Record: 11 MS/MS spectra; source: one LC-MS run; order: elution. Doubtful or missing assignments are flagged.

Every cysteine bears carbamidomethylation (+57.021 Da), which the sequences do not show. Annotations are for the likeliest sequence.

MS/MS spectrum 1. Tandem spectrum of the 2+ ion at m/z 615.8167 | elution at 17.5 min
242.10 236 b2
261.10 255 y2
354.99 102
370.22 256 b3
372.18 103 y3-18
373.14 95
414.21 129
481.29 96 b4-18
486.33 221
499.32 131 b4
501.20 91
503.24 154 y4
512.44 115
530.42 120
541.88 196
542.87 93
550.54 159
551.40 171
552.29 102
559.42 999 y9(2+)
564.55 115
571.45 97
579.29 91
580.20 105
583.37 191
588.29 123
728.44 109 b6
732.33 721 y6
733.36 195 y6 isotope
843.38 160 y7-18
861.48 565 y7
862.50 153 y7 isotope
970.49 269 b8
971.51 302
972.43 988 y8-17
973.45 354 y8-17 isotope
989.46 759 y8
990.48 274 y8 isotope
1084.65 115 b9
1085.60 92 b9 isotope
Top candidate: IKQENN[Deamidated]LENK (more likely than not); else IKQEN[Deamidated]NLENK (less likely)

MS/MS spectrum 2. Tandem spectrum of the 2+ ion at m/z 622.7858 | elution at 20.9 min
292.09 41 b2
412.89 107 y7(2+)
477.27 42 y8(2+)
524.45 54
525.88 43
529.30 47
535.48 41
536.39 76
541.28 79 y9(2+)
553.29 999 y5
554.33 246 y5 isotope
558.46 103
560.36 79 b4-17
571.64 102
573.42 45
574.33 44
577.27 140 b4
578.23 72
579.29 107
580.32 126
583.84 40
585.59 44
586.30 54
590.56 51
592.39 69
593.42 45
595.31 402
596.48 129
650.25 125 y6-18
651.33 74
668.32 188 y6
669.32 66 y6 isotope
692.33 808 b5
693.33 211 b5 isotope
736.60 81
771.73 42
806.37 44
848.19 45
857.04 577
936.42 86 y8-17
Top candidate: YQERN[Deamidated]GGYTR (almost certain)

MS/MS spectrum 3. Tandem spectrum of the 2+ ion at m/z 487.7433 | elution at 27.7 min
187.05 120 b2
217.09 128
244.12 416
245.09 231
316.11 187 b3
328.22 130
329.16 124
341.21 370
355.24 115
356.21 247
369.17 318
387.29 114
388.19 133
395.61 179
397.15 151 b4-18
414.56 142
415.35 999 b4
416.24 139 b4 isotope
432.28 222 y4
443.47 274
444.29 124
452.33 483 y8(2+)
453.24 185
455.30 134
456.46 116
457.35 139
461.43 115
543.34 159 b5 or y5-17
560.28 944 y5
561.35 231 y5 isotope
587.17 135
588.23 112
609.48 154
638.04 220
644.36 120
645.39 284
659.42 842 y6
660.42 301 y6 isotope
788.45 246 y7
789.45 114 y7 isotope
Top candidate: AN[Deamidated]EVQDAVK (almost certain)

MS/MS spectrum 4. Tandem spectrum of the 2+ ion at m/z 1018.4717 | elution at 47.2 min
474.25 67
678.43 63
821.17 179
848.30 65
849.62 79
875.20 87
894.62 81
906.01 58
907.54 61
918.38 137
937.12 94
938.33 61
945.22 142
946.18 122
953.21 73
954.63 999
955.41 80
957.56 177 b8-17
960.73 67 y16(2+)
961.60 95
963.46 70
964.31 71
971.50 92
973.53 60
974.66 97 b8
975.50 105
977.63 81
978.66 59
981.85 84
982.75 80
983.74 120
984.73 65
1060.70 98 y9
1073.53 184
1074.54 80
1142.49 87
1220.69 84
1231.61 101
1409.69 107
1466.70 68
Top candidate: NEINQNNFNQNNLNDTK picked at isotope +2 (about even)

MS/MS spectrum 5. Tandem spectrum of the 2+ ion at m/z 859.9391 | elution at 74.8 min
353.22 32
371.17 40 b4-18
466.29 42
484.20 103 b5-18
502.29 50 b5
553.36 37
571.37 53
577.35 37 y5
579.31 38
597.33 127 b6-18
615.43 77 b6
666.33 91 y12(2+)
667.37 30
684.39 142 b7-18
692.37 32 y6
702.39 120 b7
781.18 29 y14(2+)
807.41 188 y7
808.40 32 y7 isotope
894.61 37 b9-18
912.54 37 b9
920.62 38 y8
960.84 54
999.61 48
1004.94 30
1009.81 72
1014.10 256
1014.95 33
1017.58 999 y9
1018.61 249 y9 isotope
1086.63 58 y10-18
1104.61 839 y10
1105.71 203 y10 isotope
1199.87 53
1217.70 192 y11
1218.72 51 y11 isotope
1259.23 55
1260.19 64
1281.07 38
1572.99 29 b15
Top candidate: SATELLSPIN[Deamidated]DTELSK (almost certain)

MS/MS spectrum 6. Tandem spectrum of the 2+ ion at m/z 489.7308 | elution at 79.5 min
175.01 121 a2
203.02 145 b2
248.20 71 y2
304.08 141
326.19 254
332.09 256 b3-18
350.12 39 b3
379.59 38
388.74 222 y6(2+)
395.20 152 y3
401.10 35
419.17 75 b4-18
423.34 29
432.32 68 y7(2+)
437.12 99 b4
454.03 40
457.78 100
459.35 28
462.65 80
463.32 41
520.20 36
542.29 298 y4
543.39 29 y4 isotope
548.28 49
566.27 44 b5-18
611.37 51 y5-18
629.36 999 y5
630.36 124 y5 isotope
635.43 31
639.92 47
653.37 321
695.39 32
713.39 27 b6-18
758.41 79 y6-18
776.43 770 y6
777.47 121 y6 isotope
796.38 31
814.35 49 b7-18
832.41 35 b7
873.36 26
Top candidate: DSFSFFTK (almost certain)

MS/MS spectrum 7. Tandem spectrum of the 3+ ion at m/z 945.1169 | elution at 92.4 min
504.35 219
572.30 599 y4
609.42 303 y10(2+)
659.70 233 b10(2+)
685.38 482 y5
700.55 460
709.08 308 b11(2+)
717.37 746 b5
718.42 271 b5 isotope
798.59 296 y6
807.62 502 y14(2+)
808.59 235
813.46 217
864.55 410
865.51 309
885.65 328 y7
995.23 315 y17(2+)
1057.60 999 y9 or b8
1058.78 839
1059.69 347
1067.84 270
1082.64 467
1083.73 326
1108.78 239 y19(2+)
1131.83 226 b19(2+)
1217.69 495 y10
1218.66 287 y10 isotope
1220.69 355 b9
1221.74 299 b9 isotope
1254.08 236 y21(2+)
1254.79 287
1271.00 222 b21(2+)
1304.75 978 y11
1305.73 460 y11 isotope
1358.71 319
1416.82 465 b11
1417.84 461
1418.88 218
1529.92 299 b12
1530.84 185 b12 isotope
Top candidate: YYYQVKPDYPVISCN[Deamidated]GSLIYDFK (highly likely)

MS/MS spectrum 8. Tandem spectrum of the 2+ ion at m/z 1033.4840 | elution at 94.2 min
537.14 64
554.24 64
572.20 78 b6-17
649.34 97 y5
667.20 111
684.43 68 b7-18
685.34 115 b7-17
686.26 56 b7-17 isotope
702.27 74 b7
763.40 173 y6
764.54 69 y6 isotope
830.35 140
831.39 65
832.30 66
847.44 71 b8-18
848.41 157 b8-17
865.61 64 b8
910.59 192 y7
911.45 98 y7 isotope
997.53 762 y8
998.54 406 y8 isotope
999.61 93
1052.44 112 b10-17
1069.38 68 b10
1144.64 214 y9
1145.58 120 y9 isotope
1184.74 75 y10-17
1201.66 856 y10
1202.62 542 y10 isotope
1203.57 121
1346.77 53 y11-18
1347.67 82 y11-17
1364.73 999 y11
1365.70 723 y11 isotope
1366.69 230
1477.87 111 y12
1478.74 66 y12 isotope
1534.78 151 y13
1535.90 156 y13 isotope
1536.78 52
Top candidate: SSN[Deamidated]NQGIYGFSFNNQFLK (about even); else SSNN[Deamidated]QGIYGFSFNNQFLK (about even); else SSNNQ[Deamidated]GIYGFSFNNQFLK (less likely)

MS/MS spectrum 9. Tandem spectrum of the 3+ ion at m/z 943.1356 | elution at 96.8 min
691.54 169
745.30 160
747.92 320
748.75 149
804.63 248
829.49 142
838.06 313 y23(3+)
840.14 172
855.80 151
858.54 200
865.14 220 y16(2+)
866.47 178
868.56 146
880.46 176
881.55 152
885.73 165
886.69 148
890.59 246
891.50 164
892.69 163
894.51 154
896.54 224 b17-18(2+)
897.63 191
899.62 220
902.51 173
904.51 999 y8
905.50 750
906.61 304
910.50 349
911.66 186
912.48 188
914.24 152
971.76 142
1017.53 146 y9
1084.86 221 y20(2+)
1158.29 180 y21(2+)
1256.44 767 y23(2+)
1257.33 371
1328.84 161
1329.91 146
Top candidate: DSIPVFSSQHPN[Deamidated]SIDAIIPFNDNLGK picked at isotope +1 (about even)

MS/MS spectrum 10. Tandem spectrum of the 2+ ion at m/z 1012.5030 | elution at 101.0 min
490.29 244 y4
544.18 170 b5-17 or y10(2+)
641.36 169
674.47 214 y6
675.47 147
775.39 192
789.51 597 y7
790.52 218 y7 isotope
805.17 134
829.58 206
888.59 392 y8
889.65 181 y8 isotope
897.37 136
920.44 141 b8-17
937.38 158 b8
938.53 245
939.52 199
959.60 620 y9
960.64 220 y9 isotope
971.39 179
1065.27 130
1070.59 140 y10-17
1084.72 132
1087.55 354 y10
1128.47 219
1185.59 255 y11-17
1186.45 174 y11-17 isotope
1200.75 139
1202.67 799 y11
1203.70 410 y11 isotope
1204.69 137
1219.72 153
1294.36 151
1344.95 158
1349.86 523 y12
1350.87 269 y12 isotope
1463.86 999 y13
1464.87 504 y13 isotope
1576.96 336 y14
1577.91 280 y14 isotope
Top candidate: FN[Deamidated]NAINFDQAVDALTIEK (about even); else FNNAIN[Deamidated]FDQAVDALTIEK (less likely); else FNN[Deamidated]AINFDQAVDALTIEK (less likely)

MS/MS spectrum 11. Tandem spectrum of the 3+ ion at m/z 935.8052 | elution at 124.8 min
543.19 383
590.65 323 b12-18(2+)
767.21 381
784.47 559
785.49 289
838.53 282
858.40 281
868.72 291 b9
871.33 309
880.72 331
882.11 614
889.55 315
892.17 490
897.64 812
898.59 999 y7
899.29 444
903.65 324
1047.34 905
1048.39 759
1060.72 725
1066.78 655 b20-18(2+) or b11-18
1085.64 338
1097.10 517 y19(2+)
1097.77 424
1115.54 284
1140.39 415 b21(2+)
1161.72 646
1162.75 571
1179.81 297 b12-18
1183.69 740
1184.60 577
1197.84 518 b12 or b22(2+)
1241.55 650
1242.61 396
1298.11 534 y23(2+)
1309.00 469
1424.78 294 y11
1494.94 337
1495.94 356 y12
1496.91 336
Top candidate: IPLDSSVGVDTIIADFTYLEEN[Deamidated]QHK (about even); else IPLDSSVGVDTIIADFTYLEENQ[Deamidated]HK (less likely); else IPLDSSVGVDTIIADFTYLEENQHK picked at isotope +1 (less likely)

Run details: Species listed for the study: Mesomycoplasma hyopneumoniae 232 and Mycoplasma feriruminatoris. Sample details: strain: 232; material: cells; medium: Hayflick medium without glucose with 0.5% sodium pyruvate; time: 48 h growth. enzyme=trypsin. Tandem mass spectra were obtained on LTQ Orbitrap Velos by means of CID fragmentation. MS2 resolution: low (0.5 m/z tolerance).